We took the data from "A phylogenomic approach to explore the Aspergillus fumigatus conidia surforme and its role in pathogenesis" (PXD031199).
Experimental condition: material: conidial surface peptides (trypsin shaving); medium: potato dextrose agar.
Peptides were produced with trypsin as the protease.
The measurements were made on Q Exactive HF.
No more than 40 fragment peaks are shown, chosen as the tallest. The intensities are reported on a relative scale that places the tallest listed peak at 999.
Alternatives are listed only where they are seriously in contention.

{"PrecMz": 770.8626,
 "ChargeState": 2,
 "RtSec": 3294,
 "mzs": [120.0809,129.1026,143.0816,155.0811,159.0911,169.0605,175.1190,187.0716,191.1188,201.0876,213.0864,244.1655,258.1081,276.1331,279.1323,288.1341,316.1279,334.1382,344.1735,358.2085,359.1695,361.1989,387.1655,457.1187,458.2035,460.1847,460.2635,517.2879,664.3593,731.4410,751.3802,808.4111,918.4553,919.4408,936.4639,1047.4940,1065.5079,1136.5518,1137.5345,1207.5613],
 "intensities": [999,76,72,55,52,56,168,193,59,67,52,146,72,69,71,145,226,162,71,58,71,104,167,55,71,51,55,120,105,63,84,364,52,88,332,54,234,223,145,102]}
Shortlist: {"EGFAAEQGSFGVWR": "99%"}
Mods: none
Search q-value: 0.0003
Termini: one end was not made by the enzyme
Interpreted peaks:
* 175.1190 = y1
* 361.1989 = y2
* 460.2635 = y3
* 517.2879 = y4
* 664.3593 = y5
* 751.3802 = y6
* 808.4111 = y7
* 936.4639 = y8
* 1065.5079 = y9
* 1136.5518 = y10
* 187.0716 = b2
* 334.1382 = b3
* 344.1735 = y2-NH3
* 918.4553 = y8-H2O
* 919.4408 = y8-NH3
* 1047.4940 = y9-H2O
* 169.0605 = b2-H2O
* 316.1279 = b3-H2O
* 387.1655 = b4-H2O
* 458.2035 = b5-H2O
* 143.0816 = int AA
* 201.0876 = int AE
* 258.1081 = int EQ
* 276.1331 = int GFA
* 120.0809 = immonium F
* 159.0911 = immonium W